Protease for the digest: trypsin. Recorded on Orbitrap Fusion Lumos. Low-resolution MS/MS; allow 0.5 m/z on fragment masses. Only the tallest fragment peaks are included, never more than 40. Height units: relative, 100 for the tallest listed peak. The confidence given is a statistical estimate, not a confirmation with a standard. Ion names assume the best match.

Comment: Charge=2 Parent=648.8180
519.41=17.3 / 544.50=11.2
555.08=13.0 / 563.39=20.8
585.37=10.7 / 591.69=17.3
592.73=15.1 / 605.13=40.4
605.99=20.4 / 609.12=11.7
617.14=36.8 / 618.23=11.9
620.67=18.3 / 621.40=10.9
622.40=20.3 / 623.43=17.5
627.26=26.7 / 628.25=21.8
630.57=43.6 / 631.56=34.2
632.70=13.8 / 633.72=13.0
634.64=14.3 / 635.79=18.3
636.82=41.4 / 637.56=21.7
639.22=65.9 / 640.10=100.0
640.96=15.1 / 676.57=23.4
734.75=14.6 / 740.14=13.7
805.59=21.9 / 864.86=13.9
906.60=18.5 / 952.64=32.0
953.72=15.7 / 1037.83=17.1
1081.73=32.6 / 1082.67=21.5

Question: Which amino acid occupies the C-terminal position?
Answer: Arginine, written R.

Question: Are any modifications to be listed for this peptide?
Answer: No, none.

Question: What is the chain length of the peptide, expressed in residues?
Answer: Residue count: 10.

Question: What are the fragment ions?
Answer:
y4 563.39
y5 +I 676.57
y6 +E 805.59
y7 +F 952.64
y8 +E 1081.73
b5 621.40
parent-H2O(2+) 640.10
y7 iso1 953.72
y8 iso1 1082.67

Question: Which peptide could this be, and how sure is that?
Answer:
1) SKEFEIEMQR	firm

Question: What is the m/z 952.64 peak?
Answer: That peak, m/z 952.64, is y7: the last 7 residues (FEIEMQR), charge 1+.

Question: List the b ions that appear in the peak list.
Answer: b5.

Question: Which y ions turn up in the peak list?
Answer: y4, y5, y6, y7 and y8.